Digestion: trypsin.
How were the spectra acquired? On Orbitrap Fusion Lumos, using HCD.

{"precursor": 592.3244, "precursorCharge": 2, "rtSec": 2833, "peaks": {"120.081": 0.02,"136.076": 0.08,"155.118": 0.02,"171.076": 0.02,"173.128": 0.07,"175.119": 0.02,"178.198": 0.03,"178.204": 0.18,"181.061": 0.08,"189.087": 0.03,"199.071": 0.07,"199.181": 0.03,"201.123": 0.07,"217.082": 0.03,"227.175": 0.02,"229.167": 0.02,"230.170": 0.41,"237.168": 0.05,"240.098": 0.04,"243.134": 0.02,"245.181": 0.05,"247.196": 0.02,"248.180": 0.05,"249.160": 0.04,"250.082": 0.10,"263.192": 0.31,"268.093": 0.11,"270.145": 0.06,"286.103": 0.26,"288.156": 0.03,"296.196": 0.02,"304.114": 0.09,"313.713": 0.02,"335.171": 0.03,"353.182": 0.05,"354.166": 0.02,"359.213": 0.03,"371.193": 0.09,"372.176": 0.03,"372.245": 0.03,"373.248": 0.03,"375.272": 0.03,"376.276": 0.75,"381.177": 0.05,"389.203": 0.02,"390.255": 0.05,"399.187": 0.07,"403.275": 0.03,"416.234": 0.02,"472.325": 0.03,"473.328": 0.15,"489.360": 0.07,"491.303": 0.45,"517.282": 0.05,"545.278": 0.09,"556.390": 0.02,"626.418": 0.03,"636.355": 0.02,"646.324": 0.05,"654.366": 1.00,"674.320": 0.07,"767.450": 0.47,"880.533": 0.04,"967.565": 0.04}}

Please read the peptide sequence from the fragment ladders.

The precursor, m/z 592.3244 with charge state 2+, has neutral mass 1182.634 Da.

y-ion ladder, read starting at the C-terminus, from H2O plus a proton (19.018):
y1 376.276: +357.258 = K(+229.16)
y2 491.303: +115.027 = D
y3 654.366: +163.063 = Y
y4 767.450: +113.084 = L/I
y5 880.533: +113.083 = L/I
y6 967.565: +87.032 = S
Delta (MH+ - last y): 216.08 = a gap, perhaps D + T, or E + S

b-ion ladder, read starting at the N-terminus, from a single proton (1.007):
b2 217.082: +216.075 = a gap, perhaps D + T, or E + S
b3 304.114: +87.032 = S

Putting the steps together: [gap 216.075]SLLYDK[+229.1629]. This is not a full sequence. Each L may be isoleucine.

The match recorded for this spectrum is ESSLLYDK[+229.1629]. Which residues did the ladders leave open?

The gap of 216.075 is ES, calculated 216.075.
The whole peptide comes to 1182.634 Da, against 1182.634 measured.

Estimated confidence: 99%
Fragment matches: 376.276 -> y1, 491.303 -> y2, 654.366 -> y3, 767.450 -> y4, 880.533 -> y5, 967.565 -> y6, 217.082 -> b2, 304.114 -> b3, 636.355 -> y3-H2O, 199.071 -> b2-H2O, 286.103 -> b3-H2O, 399.187 -> b4-H2O, 189.087 -> a2, 173.128 -> int. SL-CO, 199.181 -> int. LL-CO, 201.123 -> int. SL, 227.175 -> int. LL, 270.145 -> int. SSL-H2O, 288.156 -> int. SSL, 136.076 -> imm Y, 230.170 -> tag ion